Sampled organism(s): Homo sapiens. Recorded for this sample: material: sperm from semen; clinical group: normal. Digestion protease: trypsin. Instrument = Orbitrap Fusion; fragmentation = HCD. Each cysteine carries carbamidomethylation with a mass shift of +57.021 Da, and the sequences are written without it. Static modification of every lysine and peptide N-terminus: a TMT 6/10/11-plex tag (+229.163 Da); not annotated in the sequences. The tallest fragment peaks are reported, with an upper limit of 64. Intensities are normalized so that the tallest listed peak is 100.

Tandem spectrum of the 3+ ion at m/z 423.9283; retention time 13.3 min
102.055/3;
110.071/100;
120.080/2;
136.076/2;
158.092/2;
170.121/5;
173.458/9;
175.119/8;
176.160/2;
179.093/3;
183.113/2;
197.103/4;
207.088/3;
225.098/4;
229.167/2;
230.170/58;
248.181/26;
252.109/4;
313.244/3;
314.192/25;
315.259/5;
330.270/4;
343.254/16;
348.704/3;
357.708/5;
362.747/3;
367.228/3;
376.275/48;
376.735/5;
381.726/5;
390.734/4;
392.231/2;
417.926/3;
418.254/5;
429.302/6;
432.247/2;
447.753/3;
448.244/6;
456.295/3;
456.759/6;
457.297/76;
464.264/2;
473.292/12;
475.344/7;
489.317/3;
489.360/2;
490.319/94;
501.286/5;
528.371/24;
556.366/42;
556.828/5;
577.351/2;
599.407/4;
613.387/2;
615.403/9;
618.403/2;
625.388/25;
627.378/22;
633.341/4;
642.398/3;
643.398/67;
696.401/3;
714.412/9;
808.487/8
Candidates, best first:
* LNVSHNK | secure, 99%
Calculated mass: 1268.7607 Da
Explained intensity: 82%
Backbone bonds with an ion: 6 of 6
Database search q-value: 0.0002
Source protein: Leucine-rich repeat-containing protein 40 (LRRC40, Q9H9A6)
Residues: 133-139
Species: Homo sapiens
Observed mass: 1268.763 Da
Interpreted peaks: 376.275 y1, 490.319 y2, 627.378 y3, 314.192 y3^2, 714.412 y4, 357.708 y4^2, 464.264 y6^2, 343.254 b1, 457.297 b2, 556.366 b3, 643.398 b4, 390.734 b5^2, 447.753 b6^2, 473.292 y2-NH3, 696.401 y4-H2O, 348.704 y4-H2O^2, 625.388 b4-H2O, 381.726 b5-H2O^2, 315.259 a1, 429.302 a2, 528.371 a3, 615.403 a4, 417.926 precursor-H2O^3, 418.254 precursor-NH3^3, 197.103 SH-CO internal, 207.088 SH-H2O internal, 225.098 SH internal, 252.109 HN internal, 110.071 imm H, 230.170 intact tag